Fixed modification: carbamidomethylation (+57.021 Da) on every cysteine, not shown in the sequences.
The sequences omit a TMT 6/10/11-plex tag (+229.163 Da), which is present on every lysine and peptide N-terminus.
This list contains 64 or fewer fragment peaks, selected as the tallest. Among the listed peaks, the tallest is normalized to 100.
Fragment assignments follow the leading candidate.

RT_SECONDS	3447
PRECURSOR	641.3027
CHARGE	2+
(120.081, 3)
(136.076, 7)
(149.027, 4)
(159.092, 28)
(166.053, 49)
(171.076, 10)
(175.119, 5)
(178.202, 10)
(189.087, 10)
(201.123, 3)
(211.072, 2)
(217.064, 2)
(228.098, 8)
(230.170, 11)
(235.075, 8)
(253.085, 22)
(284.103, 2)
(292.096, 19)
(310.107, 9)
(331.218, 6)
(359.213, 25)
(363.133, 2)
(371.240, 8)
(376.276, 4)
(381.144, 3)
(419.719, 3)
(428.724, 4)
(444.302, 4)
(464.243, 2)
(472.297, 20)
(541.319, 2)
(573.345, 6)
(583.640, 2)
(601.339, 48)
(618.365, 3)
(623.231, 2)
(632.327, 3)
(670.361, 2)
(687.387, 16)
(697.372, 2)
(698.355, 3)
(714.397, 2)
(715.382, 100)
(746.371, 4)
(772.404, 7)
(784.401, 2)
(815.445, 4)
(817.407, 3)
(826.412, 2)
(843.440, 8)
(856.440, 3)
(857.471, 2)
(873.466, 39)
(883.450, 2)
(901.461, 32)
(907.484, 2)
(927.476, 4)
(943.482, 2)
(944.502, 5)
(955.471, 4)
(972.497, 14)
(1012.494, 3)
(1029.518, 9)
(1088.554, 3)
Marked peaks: 159.092 is imm. W; 166.053 is y1; 189.087 is y2-CH4SO; 230.170 is intact tag; 235.075 is y2-H2O; 253.085 is y2; 292.096 is y3-H2O; 310.107 is y3; 331.218 is a1; 359.213 is b1; 363.133 is y4-H2O; 381.144 is y4; 444.302 is a2; 472.297 is b2; 573.345 is a3; 601.339 is b3; 687.387 is a4; 697.372 is b4-H2O; 698.355 is b4-NH3; 715.382 is b4; 873.466 is a5; 883.450 is b5-H2O; 901.461 is b5; 944.502 is a6; 955.471 is b6-NH3; 972.497 is b6; 1012.494 is b7-NH3; 1029.518 is b7
Proposed peptide: ELENWAGSM[Oxidation]
How sure: 0.99
Mods: oxidation on M9
Monoisotopic mass: 1280.5910 Da
Error: -0.1 ppm
Backbone bonds with an ion: 8 of 8
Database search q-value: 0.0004
Protein match: Charged multivesicular body protein 4b (Chmp4b, Q9D8B3)
Position in protein: 216-224
Organism: Mus musculus
Measured neutral mass: 1280.591 Da
Residues whose order the peaks leave open: none

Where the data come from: Derived from Mus musculus. The enzyme used for digestion was trypsin. For these measurements the instrument was Orbitrap Fusion Lumos and fragmentation was done by HCD.